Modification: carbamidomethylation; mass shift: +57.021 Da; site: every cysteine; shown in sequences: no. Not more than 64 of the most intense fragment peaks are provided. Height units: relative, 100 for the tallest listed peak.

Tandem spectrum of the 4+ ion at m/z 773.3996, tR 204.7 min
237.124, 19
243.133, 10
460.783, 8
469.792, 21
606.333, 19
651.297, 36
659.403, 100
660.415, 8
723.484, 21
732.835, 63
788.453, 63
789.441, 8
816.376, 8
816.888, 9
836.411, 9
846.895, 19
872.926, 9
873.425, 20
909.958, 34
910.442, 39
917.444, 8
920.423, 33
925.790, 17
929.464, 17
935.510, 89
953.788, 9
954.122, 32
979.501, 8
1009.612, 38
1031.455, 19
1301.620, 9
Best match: RLGIIGINTALEFDIYGNVNSTHVCGTR
Conf.: uncertain, 45%
Close rivals: RLGIIGINTALEFDLYGNVNSTHVCGTR, uncertain, 45%
Precursor neutral mass: 3089.569 Da
Ion assignments for the leading candidate:
y8 917.444
y9 1031.455
y12 1301.620
y12++ 651.297
y13++ 732.835
y15++ 846.895
y16++ 920.423
b7 723.484
b9++ 469.792
b10 1009.612
b9-H2O++ 460.783

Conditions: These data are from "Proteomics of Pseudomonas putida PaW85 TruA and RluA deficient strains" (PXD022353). The specimen is from Pseudomonas putida KT2440. Conditions of this sample: strain: PaW85 (KT2440 isogenic); material: whole cells; genotype: truA deletion; medium: M9 glucose + casamino acids; time: mid-log phase. The digesting enzyme was trypsin. Acquisition was done on LTQ Orbitrap XL.